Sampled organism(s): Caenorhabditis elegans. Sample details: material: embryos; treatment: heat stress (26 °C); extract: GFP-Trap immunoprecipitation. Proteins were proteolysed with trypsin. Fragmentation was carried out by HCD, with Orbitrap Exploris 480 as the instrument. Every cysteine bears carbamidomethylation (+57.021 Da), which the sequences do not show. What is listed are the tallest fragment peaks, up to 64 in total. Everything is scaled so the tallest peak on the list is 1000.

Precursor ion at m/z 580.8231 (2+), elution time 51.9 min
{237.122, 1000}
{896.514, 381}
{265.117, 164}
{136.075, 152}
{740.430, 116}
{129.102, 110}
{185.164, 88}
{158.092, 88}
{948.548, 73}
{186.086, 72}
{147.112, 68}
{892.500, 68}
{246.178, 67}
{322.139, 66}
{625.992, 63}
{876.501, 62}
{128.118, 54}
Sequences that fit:
1) TYGVTFFVVK	high, 99%
Modifications: none; Mass error: +3.4 ppm; Protein match: FERM domain-containing protein (tln-1, G5EGK1); Taxon: Caenorhabditis elegans; Measured neutral mass: 1159.632 Da; Order not fixed by the main ion series: T1-Y2, T5-V8
Ions assigned: 129.102 = y_1-H2O | 136.075 = imm. Y | 147.112 = y_1 | 237.122 = a_2 | 246.178 = y_2 | 265.117 = b_2 | 322.139 = b_3 | 740.430 = y_6 | 896.514 = y_8